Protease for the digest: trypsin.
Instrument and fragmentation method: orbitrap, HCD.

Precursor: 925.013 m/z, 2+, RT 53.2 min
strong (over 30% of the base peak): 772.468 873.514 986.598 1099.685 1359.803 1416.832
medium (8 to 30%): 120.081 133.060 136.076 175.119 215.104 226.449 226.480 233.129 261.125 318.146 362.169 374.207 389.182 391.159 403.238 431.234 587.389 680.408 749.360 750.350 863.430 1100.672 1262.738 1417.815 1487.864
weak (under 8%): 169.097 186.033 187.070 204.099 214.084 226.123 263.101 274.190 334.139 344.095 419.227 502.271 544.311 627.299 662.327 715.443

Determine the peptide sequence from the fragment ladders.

The precursor ion at m/z 925.013 carries charge 2+, so its neutral mass is 1848.011 Da.

y series, C-terminal residue first, counted from water plus a proton (19.018):
y1 175.119: +156.101 = R
y2 274.190: +99.071 = V
y 587.389: +313.199 = a gap of unknown composition
y 715.443: +128.054 = Q
y 772.468: +57.025 = G
y 873.514: +101.046 = T
y 986.598: +113.084 = L/I
y 1099.685: +113.087 = L/I
y 1262.738: +163.053 = Y
y 1359.803: +97.065 = P
y 1416.832: +57.029 = G
y 1487.864: +71.032 = A
MH+ minus the last y ion: 361.15 = a gap of unknown composition

With a proton (1.007) as the starting point, the b ladder from the N-terminus reads:
b2 215.104: +214.097 = possibly D + V (order not shown)
b3 362.169: +147.065 = F
b 750.350: +388.181 = a gap of unknown composition
b 863.430: +113.080 = L/I

Sequence with mass gaps: {214.097}FAGPYLLTGQ{313.199}VR. Leu and Ile weigh the same, so both are written L.

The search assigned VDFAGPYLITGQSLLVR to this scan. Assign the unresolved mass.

214.097: VD, 214.095 by calculation
313.199: SLL, 313.200 by calculation
Its calculated mass is 1848.015 Da, and the precursor gives 1848.011.

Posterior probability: 99%
Peak assignments: 120.08 immonium F | 136.08 immonium Y | 175.12 y_1 | 215.10 b_2 | 233.13 int PY-CO | 261.13 int PY | 263.10 int DF | 274.19 y_2 | 318.15 int GPY | 334.14 int DFA | 362.17 b_3 | 374.21 int PYL | 389.18 int AGPY | 587.39 y_5 | 680.41 y_12(2+) | 715.44 y_6 | 750.35 b_7 | 772.47 y_7 | 863.43 b_8 | 873.51 y_8 | 986.60 y_9 | 1099.69 y_10 | 1262.74 y_11 | 1359.80 y_12 | 1416.83 y_13 | 1487.86 y_14